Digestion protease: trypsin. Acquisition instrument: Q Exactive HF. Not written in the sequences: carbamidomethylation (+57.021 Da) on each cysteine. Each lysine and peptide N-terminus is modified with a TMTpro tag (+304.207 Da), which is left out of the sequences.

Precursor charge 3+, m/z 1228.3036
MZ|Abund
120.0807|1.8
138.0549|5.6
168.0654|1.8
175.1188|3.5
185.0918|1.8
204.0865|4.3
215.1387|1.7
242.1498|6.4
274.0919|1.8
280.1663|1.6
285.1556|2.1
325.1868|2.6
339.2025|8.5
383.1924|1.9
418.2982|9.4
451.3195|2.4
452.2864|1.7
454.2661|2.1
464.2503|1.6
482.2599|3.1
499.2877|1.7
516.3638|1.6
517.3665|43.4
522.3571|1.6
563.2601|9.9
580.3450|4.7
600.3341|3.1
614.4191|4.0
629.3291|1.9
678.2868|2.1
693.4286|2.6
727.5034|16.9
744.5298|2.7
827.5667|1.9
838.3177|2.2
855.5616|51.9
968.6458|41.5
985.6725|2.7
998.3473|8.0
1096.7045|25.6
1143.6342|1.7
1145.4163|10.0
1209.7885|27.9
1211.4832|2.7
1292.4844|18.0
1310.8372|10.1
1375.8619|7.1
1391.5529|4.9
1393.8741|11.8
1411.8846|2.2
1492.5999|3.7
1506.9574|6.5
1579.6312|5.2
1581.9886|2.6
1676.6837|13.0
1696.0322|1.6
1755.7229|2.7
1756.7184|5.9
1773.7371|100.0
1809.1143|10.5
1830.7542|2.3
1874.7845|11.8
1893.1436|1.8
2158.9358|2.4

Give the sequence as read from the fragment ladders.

The precursor sits at m/z 1228.3036 with charge 3+, so the neutral mass is 3681.889 Da.

The y-ion series, read from the C-terminus, with a start of 19.018 (water plus a proton):
y1 175.1188: +156.1010 = R
y? 563.2601: +388.1413 = an open gap
y? 678.2868: +115.0267 = D
y? 838.3177: +160.0309 = C(+57.02)
y? 998.3473: +160.0296 = C(+57.02)
y? 1145.4163: +147.0690 = F
y? 1292.4844: +147.0681 = F
y? 1391.5529: +99.0685 = V
y? 1492.5999: +101.0470 = T
y? 1579.6312: +87.0313 = S
y? 1676.6837: +97.0525 = P
y? 1773.7371: +97.0534 = P
y? 1874.7845: +101.0474 = T
y? 2158.9358: +284.1513 = possibly Q + R (order not shown)
End of the y ladder to MH+: 1523.96 = an open gap

Beginning at a proton (1.007), read the b ions from the N-terminus:
b1 418.2982: +417.2909 = L/I with the terminal +304.21
b2 517.3665: +99.0683 = V
b3 614.4191: +97.0526 = P
b4 727.5034: +113.0843 = L/I
b5 855.5616: +128.0582 = Q
b6 968.6458: +113.0842 = L/I
b7 1096.7045: +128.0587 = Q
b8 1209.7885: +113.0840 = L/I
b9 1310.8372: +101.0487 = T
b10 1411.8846: +101.0474 = T
b12 1581.9886: +170.1040 = possibly A + V, or G + L/I (order not shown)
b13 1696.0322: +114.0436 = N
b14 1809.1143: +113.0821 = L/I

b 1411.8846 plus y 2158.9358 differs from the neutral mass plus two protons by 113.08 = L/I
b 1581.9886 plus y 2158.9358 differs from the neutral mass plus two protons by 57.02 = G

Partial sequence: LVPLQLQLTTLGNLTPPSTVFFCCD(388.1413 Da)R. L = Leu or Ile.

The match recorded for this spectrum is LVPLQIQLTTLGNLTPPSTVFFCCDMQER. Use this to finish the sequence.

Gap 388.1413 -> MQE (388.142)
The whole peptide comes to 3681.889 Da, against 3681.889 measured.

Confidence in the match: firm
Fragment ions: 120.0807 -> immonium F, 175.1188 -> y1, 185.0918 -> internal PS, 215.1387 -> internal LT, 242.1498 -> internal LQ, 285.1556 -> internal LGN, 339.2025 -> internal PLQ, 383.1924 -> internal TPPS, 418.2982 -> b1, 452.2864 -> internal PLQI, 482.2599 -> internal PPSTV, 517.3665 -> b2, 563.2601 -> y4, 580.3450 -> internal PLQIQ, 614.4191 -> b3, 629.3291 -> internal PPSTVF, 678.2868 -> y5, 693.4286 -> internal PLQIQL, 727.5034 -> b4, 827.5667 -> a5, 838.3177 -> y6, 855.5616 -> b5, 968.6458 -> b6, 998.3473 -> y7, 1096.7045 -> b7, 1145.4163 -> y8, 1209.7885 -> b8, 1292.4844 -> y9, 1310.8372 -> b9, 1391.5529 -> y10, 1393.8741 -> b10-H2O, 1411.8846 -> b10, 1492.5999 -> y11, 1506.9574 -> b11-H2O, 1579.6312 -> y12, 1581.9886 -> b12, 1676.6837 -> y13, 1696.0322 -> b13, 1755.7229 -> y14-H2O, 1756.7184 -> y14-NH3, 1773.7371 -> y14, 1809.1143 -> b14, 1874.7845 -> y15, 1893.1436 -> b15-NH3, 2158.9358 -> y18